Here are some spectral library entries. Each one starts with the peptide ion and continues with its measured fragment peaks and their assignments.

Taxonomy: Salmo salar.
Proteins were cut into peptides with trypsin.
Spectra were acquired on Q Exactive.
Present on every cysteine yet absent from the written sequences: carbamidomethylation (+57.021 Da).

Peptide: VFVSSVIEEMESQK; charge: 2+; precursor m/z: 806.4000
187.107 <10> <internal-VS>; 210.025 <9>; 219.149 <87> <a2>; 247.144 <100> <b2>; 256.129 <19>
294.180 <10>; 299.138 <18>; 327.131 <15>; 346.213 <13> <b3>; 355.196 <10>
362.203 <30> <y3>; 399.103 <9>; 400.108 <11>; 473.232 <8> <y4-H2O>; 484.254 <6>
491.245 <15> <y4>; 502.267 <11> <b5-H2O>; 515.283 <6>; 520.274 <4> <b5>; 573.327 <2>
601.334 <4> <b6-H2O>; 619.343 <1> <b6>; 622.285 <20> <y5>; 632.250 <2>; 645.303 <4>
714.423 <2> <b7-H2O>; 732.374 <2>; 733.315 <9> <y6-H2O>; 751.329 <20> <y6>; 768.375 <4>
776.352 <2>; 827.515 <2>; 862.354 <6> <y7-H2O>; 880.368 <33> <y7>; 906.400 <2>
923.428 <2>; 931.444 <6>; 976.439 <2>; 977.434 <2>; 993.454 <48> <y8>
1031.474 <4>; 1044.658 <5>; 1046.465 <6>; 1092.514 <12> <y9>; 1123.532 <4>
1162.510 <2>; 1179.550 <14> <y10>; 1182.574 <5>; 1230.575 <2>; 1232.552 <4>
1248.595 <2>; 1266.587 <35> <y11>; 1347.582 <6>; 1365.652 <14> <y12>
Reliability: 99%

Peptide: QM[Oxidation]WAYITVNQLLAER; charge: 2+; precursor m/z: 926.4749
159.091 <52> <W immonium>; 173.128 <15> <internal-TV-CO>; 175.119 <32> <y1>; 195.076 <25>; 201.123 <15> <internal-TV>
210.025 <33>; 268.091 <4>; 274.093 <7>; 276.101 <22> <b2>; 316.096 <4>
343.238 <4>; 375.198 <7> <y3>; 398.179 <6> <b3-CH4SO>; 417.157 <7>; 445.152 <65> <b3-NH3>
451.206 <6>; 488.284 <8> <y4>; 515.208 <7> <b4-H2O>; 516.190 <50> <b4-NH3>; 592.312 <5>
601.369 <6> <y5>; 659.325 <4>; 678.274 <5> <b5-H2O>; 690.852 <4>; 695.366 <4>
729.423 <8> <y6>; 826.448 <6> <y7-NH3>; 843.461 <43> <y7>; 885.967 <19>; 917.452 <8> <prec-H2O++>
917.971 <16> <prec-NH3++>; 923.017 <6>; 942.532 <23> <y8>; 961.531 <15>; 1026.570 <7> <y9-NH3>
1043.589 <100> <y9>; 1048.558 <33>; 1071.557 <5>; 1078.573 <6>; 1156.672 <80> <y10>
1198.962 <6>; 1234.646 <49>; 1319.722 <66> <y11>; 1347.729 <8>; 1390.759 <28> <y12>
1562.695 <5>; 1576.844 <39> <y13>
Reliability: 99%

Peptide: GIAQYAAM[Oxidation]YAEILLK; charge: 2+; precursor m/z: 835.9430
171.113 <100> <b2>; 184.073 <54>; 197.128 <41>; 200.103 <90>; 210.025 <44>
242.149 <67> <b3>; 283.144 <28>; 325.186 <15>; 346.140 <25>; 360.126 <15>
363.167 <25> <internal-AQY>; 373.281 <43> <y3>; 417.173 <14>; 427.257 <11> <internal-AEIL>; 477.237 <9> <internal-YAEI>
486.363 <44> <y4>; 498.199 <10>; 516.248 <9> <b5-NH3>; 542.292 <10>; 546.290 <10>
585.266 <9>; 603.312 <14>; 615.407 <22> <y5>; 674.345 <27>; 679.305 <9>
686.444 <31> <y6>; 745.389 <12>; 750.339 <10>; 766.361 <9>; 797.452 <10>
811.404 <11>; 842.449 <7>; 849.514 <26> <y7>; 868.359 <8>; 878.420 <13>
917.410 <9>; 980.559 <12>; 1003.592 <13>; 1051.593 <50>; 1067.585 <9> <y9>
1095.543 <10>; 1122.622 <14>; 1138.623 <23> <y10>; 1237.693 <11>; 1274.668 <8>
1285.690 <13>; 1301.670 <29> <y11>
Reliability: 99%

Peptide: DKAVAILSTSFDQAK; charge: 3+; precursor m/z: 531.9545
159.092 <65>; 171.113 <19> <internal-AV>; 185.165 <18>; 189.087 <14> <internal-ST>; 195.088 <20>
207.112 <19>; 218.150 <16> <y2>; 226.118 <20> <b2-H2O>; 242.149 <24> <internal-AVA>; 273.134 <16>
297.155 <11> <b3-H2O>; 315.166 <17> <b3>; 328.198 <15> <y3-H2O>; 329.180 <27> <y3-NH3>; 333.192 <35>
346.207 <17> <y3>; 355.232 <12> <internal-AVAI>; 369.163 <13>; 411.163 <17>; 414.234 <13> <b4>
428.250 <13>; 430.209 <14>; 432.171 <15>; 447.234 <35>; 461.234 <34> <y4>
485.271 <60> <b5>; 508.177 <17>; 526.186 <16>; 565.200 <34>; 570.360 <20> <a6>
578.275 <30>; 583.210 <100>; 598.355 <92> <b6>; 608.305 <48> <y5>; 666.248 <14>
695.334 <67> <y6>; 714.250 <23>; 730.244 <29>; 764.354 <34>; 773.417 <15>
780.350 <18>; 796.383 <33> <y7>; 830.366 <24>; 847.396 <11>; 879.448 <3>
883.415 <47> <y8>; 901.514 <9>; 961.485 <3>; 978.486 <6> <y9-H2O>; 1066.583 <2>
Reliability: 99%

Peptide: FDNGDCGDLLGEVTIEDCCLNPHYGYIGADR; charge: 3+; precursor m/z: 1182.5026
168.065 <8>; 175.119 <16> <y1>; 179.034 <6>; 186.076 <4>; 204.086 <14>
210.026 <3>; 263.103 <10> <b2>; 274.094 <6>; 287.098 <8> <internal-DNG>; 298.096 <10>
302.161 <4>; 316.102 <9>; 333.086 <15> <internal-GDC>; 358.113 <7>; 366.142 <3>
369.177 <7>; 393.173 <7>; 411.179 <4>; 418.207 <20> <y4>; 434.162 <4> <b4>
446.170 <6> <internal-CGDL>; 505.130 <3>; 524.262 <4>; 526.250 <12> <y9++>; 531.294 <12> <y5>
549.187 <13> <b5>; 595.302 <11>; 617.254 <4>; 694.350 <4> <y6>; 708.385 <12>
713.302 <4>; 751.373 <46> <y7>; 804.384 <7>; 836.444 <10>; 848.377 <11> <y14++>
864.250 <9> <b8-NH3>; 876.366 <3>; 881.274 <10> <b8>; 905.879 <11> <y15++>; 914.438 <45> <y8>
935.433 <4>; 970.409 <8> <y16++>; 974.431 <3>; 975.427 <4>; 1008.964 <13>
1027.438 <7>; 1051.489 <14> <y9>; 1077.965 <12>; 1127.502 <7>; 1130.547 <4> <y10-H2O>
1148.547 <100> <y10>; 1205.533 <7>; 1211.524 <8> <y21-NH3++>; 1220.535 <27>; 1262.590 <27> <y11>
1276.581 <7> <y22++>; 1375.649 <9> <y12>; 1410.623 <4> <y25-NH3++>; 1504.642 <7>; 1535.719 <3> <y13>
1695.730 <12> <y14>; 1810.774 <10> <y15>; 1939.812 <14> <y16>; 2016.915 <7>
Reliability: 99%